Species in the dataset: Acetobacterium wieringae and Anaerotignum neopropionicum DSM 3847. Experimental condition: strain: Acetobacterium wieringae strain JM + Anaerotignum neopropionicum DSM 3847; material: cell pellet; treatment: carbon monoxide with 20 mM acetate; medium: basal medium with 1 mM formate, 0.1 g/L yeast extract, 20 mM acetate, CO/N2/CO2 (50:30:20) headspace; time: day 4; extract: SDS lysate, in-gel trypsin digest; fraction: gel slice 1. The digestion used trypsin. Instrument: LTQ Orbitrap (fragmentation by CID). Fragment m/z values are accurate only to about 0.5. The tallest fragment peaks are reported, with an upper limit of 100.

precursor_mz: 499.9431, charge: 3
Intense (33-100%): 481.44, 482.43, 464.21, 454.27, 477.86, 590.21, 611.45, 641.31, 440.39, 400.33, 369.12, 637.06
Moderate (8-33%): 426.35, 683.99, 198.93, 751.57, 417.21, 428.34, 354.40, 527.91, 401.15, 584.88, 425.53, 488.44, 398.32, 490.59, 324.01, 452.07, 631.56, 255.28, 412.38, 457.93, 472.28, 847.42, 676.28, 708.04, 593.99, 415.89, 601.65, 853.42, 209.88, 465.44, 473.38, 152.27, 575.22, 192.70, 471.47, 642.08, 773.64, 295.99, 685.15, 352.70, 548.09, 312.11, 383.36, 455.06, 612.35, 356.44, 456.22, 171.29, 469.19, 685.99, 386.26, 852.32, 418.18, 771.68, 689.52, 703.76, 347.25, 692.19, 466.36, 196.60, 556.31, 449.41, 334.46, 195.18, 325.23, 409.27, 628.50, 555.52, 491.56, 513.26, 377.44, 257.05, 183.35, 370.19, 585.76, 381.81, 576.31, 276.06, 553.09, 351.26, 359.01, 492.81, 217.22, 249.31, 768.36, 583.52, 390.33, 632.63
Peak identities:
y2 276.06
y3 347.25
y5 575.22
y11²⁺ 593.99
b3 312.11
b4 409.27
b8²⁺ 398.32
Interpretation: VVIPADLSQEVAEK
Match probability: 90%
Could also be: -
Formula: C66H112N16O23
Precursor error: -0.8 ppm
Matched intensity: 5%
Cleavages seen: 6 of 13
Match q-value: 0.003
Protein match: D-alanine--D-alanine ligase (ddl, A0A5D0WJS4)
Position in protein: 260-273
Protein's organism: Acetobacterium wieringae
Residues whose order the peaks leave open: V1-I3, A5-S8, E10-V11, E13-K14